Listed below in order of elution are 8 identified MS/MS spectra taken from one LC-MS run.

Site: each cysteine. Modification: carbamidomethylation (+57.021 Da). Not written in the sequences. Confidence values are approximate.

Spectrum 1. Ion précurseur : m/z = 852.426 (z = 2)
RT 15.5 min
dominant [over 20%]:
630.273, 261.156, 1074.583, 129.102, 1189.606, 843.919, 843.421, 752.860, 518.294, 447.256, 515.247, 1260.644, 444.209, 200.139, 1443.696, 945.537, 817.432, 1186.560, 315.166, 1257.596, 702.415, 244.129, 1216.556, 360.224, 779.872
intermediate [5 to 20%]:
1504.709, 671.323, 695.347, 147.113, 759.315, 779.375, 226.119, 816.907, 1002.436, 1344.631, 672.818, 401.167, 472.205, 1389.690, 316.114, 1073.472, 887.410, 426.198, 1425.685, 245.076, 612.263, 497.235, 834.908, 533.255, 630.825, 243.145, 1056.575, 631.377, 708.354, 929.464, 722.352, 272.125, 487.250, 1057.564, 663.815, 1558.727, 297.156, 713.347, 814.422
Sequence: AKDEADEKDAIASVNK
Est. probability: 99%
Bonds covered: 15 of 15; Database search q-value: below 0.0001; Measured neutral mass: 1702.837 Da; Order not fixed by the main ion series: none
Peaks accounted for: 129.102 = y_1-H2O+ | 147.113 = y_1+ | 200.139 = b_2+ | 243.145 = y_2-H2O+ | 244.129 = y_2-NH3+ | 245.076 = DE internal | 261.156 = y_2+ | 297.156 = b_3-H2O+ | 315.166 = b_3+ | 316.114 = DEA internal | 360.224 = y_3+ | 426.198 = b_4-H2O+ | 444.209 = b_4+ | 447.256 = y_4+ | 487.250 = a_5+ | 497.235 = b_5-H2O+ | 515.247 = b_5+ | 518.294 = y_5+ | 612.263 = b_6-H2O+ | 630.273 = b_6+ | 630.825 = y_12++ | 631.377 = y_6+ | 663.815 = b_13-H2O++ | 672.818 = b_13++ | 695.347 = y_13++ | 702.415 = y_7+ | 713.347 = b_14-H2O++ | 722.352 = b_14++ | 752.860 = y_14++ | 759.315 = b_7+ | 779.375 = b_15++ | 779.872 = b_15++ isotope | 816.907 = y_15++ | 843.421 = prec-H2O++ | 843.919 = prec-NH3++ | 887.410 = b_8+ | 945.537 = y_9+ | 1002.436 = b_9+ | 1056.575 = y_10-H2O+ | 1057.564 = y_10-H2O+ isotope | 1073.472 = b_10+ | 1074.583 = y_10+ | 1186.560 = b_11+ | 1189.606 = y_11+ | 1257.596 = b_12+ | 1260.644 = y_12+ | 1344.631 = b_13+ | 1389.690 = y_13+ | 1425.685 = b_14-H2O+ | 1443.696 = b_14+ | 1504.709 = y_14+

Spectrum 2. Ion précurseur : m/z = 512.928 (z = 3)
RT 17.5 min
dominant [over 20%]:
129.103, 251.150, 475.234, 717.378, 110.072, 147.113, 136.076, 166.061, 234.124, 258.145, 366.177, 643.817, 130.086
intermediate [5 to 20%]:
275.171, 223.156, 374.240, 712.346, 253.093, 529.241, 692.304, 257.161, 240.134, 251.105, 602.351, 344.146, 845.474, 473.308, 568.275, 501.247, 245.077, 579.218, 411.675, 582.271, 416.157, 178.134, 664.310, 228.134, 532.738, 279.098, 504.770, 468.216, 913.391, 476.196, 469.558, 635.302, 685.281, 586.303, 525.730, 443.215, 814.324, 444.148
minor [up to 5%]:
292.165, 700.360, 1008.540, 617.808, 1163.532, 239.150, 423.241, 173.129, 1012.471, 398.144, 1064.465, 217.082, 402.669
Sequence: LHDYYKDEVVQK
Est. probability: 99%
Bonds covered: 11 of 11; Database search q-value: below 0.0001; Measured neutral mass: 1535.762 Da; Order not fixed by the main ion series: none
Peaks accounted for: 110.072 = imm(H) | 129.103 = y_1-H2O+ | 130.086 = y_1-NH3+ | 136.076 = imm(Y) | 147.113 = y_1+ | 217.082 = DE-CO internal | 223.156 = a_2+ | 228.134 = VQ internal | 245.077 = DE internal | 251.105 = DY-CO internal | 251.150 = b_2+ | 253.093 = HD internal | 257.161 = y_2-H2O+ | 258.145 = y_2-NH3+ | 275.171 = y_2+ | 279.098 = DY internal | 292.165 = YK internal | 344.146 = DEV internal | 366.177 = b_3+ | 374.240 = y_3+ | 416.157 = HDY internal | 423.241 = y_7++ | 443.215 = DEVV internal | 468.216 = b_7++ | 473.308 = y_4+ | 475.234 = y_11+++ | 501.247 = a_4+ | 504.770 = y_8++ | 529.241 = b_4+ | 532.738 = b_8++ | 579.218 = HDYY internal | 582.271 = b_9++ | 586.303 = y_9++ | 602.351 = y_5+ | 635.302 = y_10-NH3++ | 643.817 = y_10++ | 664.310 = a_5+ | 692.304 = b_5+ | 712.346 = y_11++ | 717.378 = y_6+ | 845.474 = y_7+ | 1008.540 = y_8+ | 1064.465 = b_8+ | 1163.532 = b_9+

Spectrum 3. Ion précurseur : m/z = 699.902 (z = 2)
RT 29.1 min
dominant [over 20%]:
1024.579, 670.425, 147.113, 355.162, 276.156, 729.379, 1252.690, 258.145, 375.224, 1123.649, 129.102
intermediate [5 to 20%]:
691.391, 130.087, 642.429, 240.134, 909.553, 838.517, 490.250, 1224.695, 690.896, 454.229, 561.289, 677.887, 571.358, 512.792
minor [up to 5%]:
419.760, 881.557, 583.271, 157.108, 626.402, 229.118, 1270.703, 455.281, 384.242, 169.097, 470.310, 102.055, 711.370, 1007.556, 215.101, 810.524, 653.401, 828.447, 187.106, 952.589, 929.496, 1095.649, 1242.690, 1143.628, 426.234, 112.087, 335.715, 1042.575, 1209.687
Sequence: RVTITVPAADVEK
Est. probability: 99%
Bonds covered: 12 of 12; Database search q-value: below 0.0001; Measured neutral mass: 1397.789 Da; Order not fixed by the main ion series: none
Peaks accounted for: 102.055 = imm(E) | 112.087 = imm(R-NH3) | 129.102 = y_1-H2O+ | 130.087 = y_1-NH3+ | 147.113 = y_1+ | 169.097 = PA internal | 187.106 = DV-CO internal | 215.101 = DV internal | 229.118 = VE internal | 240.134 = PAA internal | 258.145 = y_2-H2O+ | 276.156 = y_2+ | 335.715 = b_6++ | 355.162 = PAAD internal | 375.224 = y_3+ | 384.242 = b_7++ | 419.760 = b_8++ | 454.229 = PAADV internal | 455.281 = b_9++ | 470.310 = b_4+ | 490.250 = y_4+ | 512.792 = b_10++ | 561.289 = y_5+ | 571.358 = b_5+ | 583.271 = PAADVE internal | 642.429 = a_6+ | 653.401 = b_6-NH3+ | 670.425 = b_6+ | 690.896 = prec-H2O++ | 691.391 = prec-NH3++ | 711.370 = y_7-H2O+ | 729.379 = y_7+ | 810.524 = a_8+ | 828.447 = y_8+ | 838.517 = b_8+ | 881.557 = a_9+ | 909.553 = b_9+ | 929.496 = y_9+ | 1007.556 = b_10-NH3+ | 1024.579 = b_10+ | 1042.575 = y_10+ | 1095.649 = a_11+ | 1123.649 = b_11+ | 1143.628 = y_11+ | 1224.695 = y_12-H2O+ | 1242.690 = y_12+ | 1252.690 = b_12+

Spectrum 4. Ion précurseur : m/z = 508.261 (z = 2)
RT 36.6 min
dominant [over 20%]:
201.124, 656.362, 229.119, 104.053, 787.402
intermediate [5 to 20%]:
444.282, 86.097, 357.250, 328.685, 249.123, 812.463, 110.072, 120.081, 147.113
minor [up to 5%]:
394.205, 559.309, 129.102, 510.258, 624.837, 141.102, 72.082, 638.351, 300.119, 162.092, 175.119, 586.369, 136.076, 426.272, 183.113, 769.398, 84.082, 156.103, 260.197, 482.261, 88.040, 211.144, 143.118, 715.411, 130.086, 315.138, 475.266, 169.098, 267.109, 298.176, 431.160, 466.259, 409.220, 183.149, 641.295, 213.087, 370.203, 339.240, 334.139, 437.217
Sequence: DIMPDSPLK
Est. probability: 99%
Bonds covered: 7 of 8; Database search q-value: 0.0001; Measured neutral mass: 1014.507 Da; Order not fixed by the main ion series: D1-I2
Peaks accounted for: 84.082 = imm(K-NH3) | 86.097 = imm(L/I) | 88.040 = a_1+ | 104.053 = imm(M) | 129.102 = y_1-H2O+ | 130.086 = y_1-NH3+ | 147.113 = y_1+ | 183.149 = PL-CO internal | 201.124 = a_2+ | 211.144 = PL internal | 213.087 = PD internal | 229.119 = b_2+ | 260.197 = y_2+ | 298.176 = SPL internal | 300.119 = PDS internal | 328.685 = y_6++ | 339.240 = y_3-H2O+ | 357.250 = y_3+ | 394.205 = y_7++ | 426.272 = y_4-H2O+ | 431.160 = MPDS internal | 444.282 = y_4+ | 510.258 = PDSPL internal | 559.309 = y_5+ | 638.351 = y_6-H2O+ | 656.362 = y_6+ | 769.398 = y_7-H2O+ | 787.402 = y_7+

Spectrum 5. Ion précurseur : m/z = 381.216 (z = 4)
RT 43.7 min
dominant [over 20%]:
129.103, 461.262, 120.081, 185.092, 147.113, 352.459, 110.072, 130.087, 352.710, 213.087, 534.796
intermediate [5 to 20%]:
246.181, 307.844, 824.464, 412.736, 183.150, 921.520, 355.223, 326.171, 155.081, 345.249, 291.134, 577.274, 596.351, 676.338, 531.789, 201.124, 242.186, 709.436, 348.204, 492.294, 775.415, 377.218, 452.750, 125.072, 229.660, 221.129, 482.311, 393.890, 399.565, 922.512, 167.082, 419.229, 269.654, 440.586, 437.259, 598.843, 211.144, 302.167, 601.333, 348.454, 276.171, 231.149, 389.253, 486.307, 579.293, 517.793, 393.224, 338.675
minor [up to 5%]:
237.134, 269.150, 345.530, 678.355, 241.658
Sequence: DPLKFPDLNHVVK
Est. probability: 99%
Bonds covered: 12 of 12; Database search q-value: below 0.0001; Measured neutral mass: 1520.835 Da; Order not fixed by the main ion series: none
Peaks accounted for: 110.072 = imm(H) | 120.081 = imm(F) | 129.103 = y_1-H2O+ | 130.087 = y_1-NH3+ | 147.113 = y_1+ | 183.150 = PL-CO internal | 185.092 = a_2+ | 211.144 = PL internal | 213.087 = b_2+ | 237.134 = HV internal | 241.658 = y_4++ | 242.186 = LK internal | 246.181 = y_2+ | 276.171 = KF internal | 307.844 = y_8+++ | 326.171 = b_3+ | 345.249 = y_3+ | 352.459 = y_12++++ | 352.710 = y_12++++ isotope | 355.223 = y_6++ | 389.253 = LKF internal | 399.565 = y_10+++ | 412.736 = y_7++ | 437.259 = y_11+++ | 452.750 = y_8-NH3++ | 461.262 = y_8++ | 482.311 = y_4+ | 486.307 = PLKF internal | 534.796 = y_9++ | 577.274 = PDLNH internal | 596.351 = y_5+ | 598.843 = y_10++ | 601.333 = b_5+ | 676.338 = PDLNHV internal | 709.436 = y_6+ | 824.464 = y_7+ | 921.520 = y_8+ | 922.512 = y_8+ isotope

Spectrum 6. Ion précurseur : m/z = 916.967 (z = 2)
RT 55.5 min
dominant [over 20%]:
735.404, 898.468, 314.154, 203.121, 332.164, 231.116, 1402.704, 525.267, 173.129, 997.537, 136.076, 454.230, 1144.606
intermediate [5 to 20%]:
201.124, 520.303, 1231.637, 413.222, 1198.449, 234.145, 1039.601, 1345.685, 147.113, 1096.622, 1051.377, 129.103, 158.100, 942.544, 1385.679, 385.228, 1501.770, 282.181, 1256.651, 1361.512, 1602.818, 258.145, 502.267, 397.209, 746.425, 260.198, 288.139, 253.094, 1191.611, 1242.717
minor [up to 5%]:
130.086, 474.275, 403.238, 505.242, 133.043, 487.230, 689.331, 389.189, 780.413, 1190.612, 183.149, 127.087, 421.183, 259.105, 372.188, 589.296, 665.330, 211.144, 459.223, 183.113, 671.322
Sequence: MVTVGNSFVYPIAGYSK
Est. probability: 99%
Bonds covered: 14 of 16; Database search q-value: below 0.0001; Measured neutral mass: 1831.919 Da; Order not fixed by the main ion series: M1-V2, P11-I12
Peaks accounted for: 129.103 = y_1-H2O+ | 130.086 = y_1-NH3+ | 136.076 = imm(Y) | 147.113 = y_1+ | 173.129 = VT-CO internal | 183.113 = VT-H2O internal | 183.149 = PI-CO internal | 201.124 = VT internal | 203.121 = a_2+ | 211.144 = PI internal | 231.116 = b_2+ | 234.145 = y_2+ | 258.145 = TVG internal | 259.105 = GNS internal | 282.181 = PIA internal | 314.154 = b_3-H2O+ | 332.164 = b_3+ | 372.188 = TVGN internal | 397.209 = y_3+ | 413.222 = b_4-H2O+ | 454.230 = y_4+ | 502.267 = PIAGY internal | 525.267 = y_5+ | 589.296 = PIAGYS internal | 671.322 = b_7-H2O+ | 689.331 = b_7+ | 735.404 = y_7+ | 898.468 = y_8+ | 997.537 = y_9+ | 1144.606 = y_10+ | 1231.637 = y_11+ | 1345.685 = y_12+ | 1385.679 = y_13-NH3+ | 1402.704 = y_13+ | 1501.770 = y_14+ | 1602.818 = y_15+

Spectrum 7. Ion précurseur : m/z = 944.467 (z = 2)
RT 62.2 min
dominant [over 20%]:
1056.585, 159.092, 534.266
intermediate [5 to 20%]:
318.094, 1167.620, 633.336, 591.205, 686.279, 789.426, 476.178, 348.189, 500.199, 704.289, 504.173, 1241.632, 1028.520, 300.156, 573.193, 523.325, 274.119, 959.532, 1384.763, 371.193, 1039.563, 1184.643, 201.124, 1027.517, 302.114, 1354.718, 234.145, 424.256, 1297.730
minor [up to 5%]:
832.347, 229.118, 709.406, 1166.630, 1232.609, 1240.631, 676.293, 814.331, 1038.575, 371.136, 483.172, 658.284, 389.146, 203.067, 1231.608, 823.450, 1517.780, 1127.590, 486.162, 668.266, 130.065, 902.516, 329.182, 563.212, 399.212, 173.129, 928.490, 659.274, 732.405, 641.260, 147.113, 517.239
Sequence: SDDWSLQPGLGVVWNSK
Est. probability: 99%
Bonds covered: 15 of 16; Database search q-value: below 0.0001; Measured neutral mass: 1886.919 Da; Order not fixed by the main ion series: S1-D2
Peaks accounted for: 147.113 = y_1+ | 159.092 = imm(W) | 173.129 = SL-CO internal | 201.124 = SL internal | 203.067 = b_2+ | 234.145 = y_2+ | 274.119 = WS internal | 302.114 = DW internal | 318.094 = b_3+ | 329.182 = SLQ internal | 348.189 = y_3+ | 371.136 = DWS-H2O internal | 389.146 = DWS internal | 424.256 = PGLGV internal | 476.178 = a_4+ | 486.162 = b_4-H2O+ | 504.173 = b_4+ | 517.239 = y_4-NH3+ | 523.325 = PGLGVV internal | 534.266 = y_4+ | 563.212 = a_5+ | 573.193 = b_5-H2O+ | 591.205 = b_5+ | 633.336 = y_5+ | 676.293 = a_6+ | 686.279 = b_6-H2O+ | 704.289 = b_6+ | 732.405 = y_6+ | 789.426 = y_7+ | 814.331 = b_7-H2O+ | 832.347 = b_7+ | 902.516 = y_8+ | 959.532 = y_9+ | 1038.575 = y_10-H2O+ | 1039.563 = y_10-NH3+ | 1056.585 = y_10+ | 1166.630 = y_11-H2O+ | 1167.620 = y_11-NH3+ | 1184.643 = y_11+ | 1297.730 = y_12+ | 1384.763 = y_13+
Apparently also in the isolation window: DLAAYLNVSEGELLHSR (2+, m/z 943.98): 229.118 = b_2+ | 300.156 = b_3+ | 371.193 = b_4+ | 399.212 = y_3+ | 1027.517 = y_9+ | 1240.631 = y_11+

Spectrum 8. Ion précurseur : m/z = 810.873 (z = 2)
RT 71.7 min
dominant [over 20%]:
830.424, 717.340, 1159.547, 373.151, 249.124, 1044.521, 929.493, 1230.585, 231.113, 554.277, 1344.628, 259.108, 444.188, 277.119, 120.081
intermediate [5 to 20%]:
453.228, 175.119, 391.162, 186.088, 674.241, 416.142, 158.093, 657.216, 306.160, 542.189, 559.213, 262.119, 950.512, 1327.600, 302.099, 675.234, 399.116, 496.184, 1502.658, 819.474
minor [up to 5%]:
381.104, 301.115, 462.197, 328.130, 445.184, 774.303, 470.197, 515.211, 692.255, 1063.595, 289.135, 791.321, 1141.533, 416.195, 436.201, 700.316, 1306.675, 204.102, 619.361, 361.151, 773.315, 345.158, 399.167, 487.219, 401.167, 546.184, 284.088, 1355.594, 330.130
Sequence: EFNADDVIYTFMR
Est. probability: 99%
Bonds covered: 11 of 12; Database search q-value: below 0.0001; Measured neutral mass: 1619.731 Da; Order not fixed by the main ion series: E1-F2
Peaks accounted for: 120.081 = imm(F) | 158.093 = y_1-NH3+ | 175.119 = y_1+ | 186.088 = NA internal | 249.124 = a_2+ | 259.108 = b_2-H2O+ | 262.119 = FN internal | 277.119 = b_2+ | 289.135 = y_2-NH3+ | 301.115 = NAD internal | 302.099 = ADD internal | 306.160 = y_2+ | 330.130 = DDV internal | 373.151 = b_3-H2O+ | 391.162 = b_3+ | 401.167 = ADDV internal | 416.142 = NADD internal | 436.201 = y_3-NH3+ | 444.188 = b_4-H2O+ | 445.184 = b_4-H2O+ isotope | 453.228 = y_3+ | 462.197 = b_4+ | 554.277 = y_4+ | 559.213 = b_5-H2O+ | 674.241 = b_6-H2O+ | 675.234 = b_6-H2O+ isotope | 692.255 = b_6+ | 700.316 = y_5-NH3+ | 717.340 = y_5+ | 773.315 = b_7-H2O+ | 791.321 = b_7+ | 830.424 = y_6+ | 929.493 = y_7+ | 1044.521 = y_8+ | 1141.533 = y_9-H2O+ | 1159.547 = y_9+ | 1230.585 = y_10+ | 1327.600 = y_11-NH3+ | 1344.628 = y_11+

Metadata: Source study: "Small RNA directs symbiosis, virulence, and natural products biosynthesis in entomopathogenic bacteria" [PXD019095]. Organism(s): Photorhabdus laumondii. The protease used was trypsin. Instrument for these spectra: Q Exactive.